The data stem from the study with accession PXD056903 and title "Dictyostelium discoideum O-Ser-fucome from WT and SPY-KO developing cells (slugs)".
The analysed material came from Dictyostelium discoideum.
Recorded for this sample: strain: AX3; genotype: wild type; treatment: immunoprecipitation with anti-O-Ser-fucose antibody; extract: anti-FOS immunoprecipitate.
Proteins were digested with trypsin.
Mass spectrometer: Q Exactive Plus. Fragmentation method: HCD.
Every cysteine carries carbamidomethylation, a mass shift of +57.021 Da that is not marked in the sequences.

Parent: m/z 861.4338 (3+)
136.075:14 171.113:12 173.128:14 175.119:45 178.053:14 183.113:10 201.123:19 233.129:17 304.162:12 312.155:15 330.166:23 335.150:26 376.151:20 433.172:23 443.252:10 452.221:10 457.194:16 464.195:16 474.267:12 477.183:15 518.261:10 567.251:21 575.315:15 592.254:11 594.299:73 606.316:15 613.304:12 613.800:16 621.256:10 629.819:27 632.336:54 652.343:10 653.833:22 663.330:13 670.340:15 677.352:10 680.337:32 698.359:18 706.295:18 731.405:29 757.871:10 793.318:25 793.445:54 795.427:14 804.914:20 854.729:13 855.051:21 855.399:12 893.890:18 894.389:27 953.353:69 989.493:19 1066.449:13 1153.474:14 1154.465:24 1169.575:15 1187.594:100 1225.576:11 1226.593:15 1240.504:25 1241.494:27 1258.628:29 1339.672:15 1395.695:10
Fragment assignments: 136.075 -> immonium Y, 171.113 -> int AV, 173.128 -> a2, 175.119 -> y1, 183.113 -> b2-H2O, 201.123 -> b2, 304.162 -> y2, 312.155 -> b3-H2O, 330.166 -> b3, 443.252 -> b4, 457.194 -> int PTEE, 474.267 -> y4, 575.315 -> y5, 594.299 -> y11++, 606.316 -> b5, 629.819 -> y12++, 632.336 -> y6, 677.352 -> b6, 731.405 -> y7, 989.493 -> y9, 1169.575 -> y11-H2O, 1187.594 -> y11, 1226.593 -> y24-NH3++, 1258.628 -> y12, 1395.695 -> b14
Potential peptides:
1) LSELYASSATSTIAPTEEVGTAVER | confident
Molecular formula: C110H180N28O43
Monoisotopic mass: 2581.2759 Da
Error: +1.4 ppm
Source protein: Small ribosomal subunit protein eS1 (rps3a, Q54ZW5)
Location: 241-265
Neutral mass: 2581.280 Da
Order not shown by the fragments: L1-S2, S7-I13, P15-T16, A22-V23
Probably co-isolated: LDSHNLLPYDGISSICSNQECR, 3+, precursor 860.06. Ions: 335.150 -> y2, 464.195 -> y3, 567.251 -> b5, 592.254 -> y4, 680.337 -> b6, 706.295 -> y5, 953.353 -> y7, 1153.474 -> y9, 1240.504 -> y10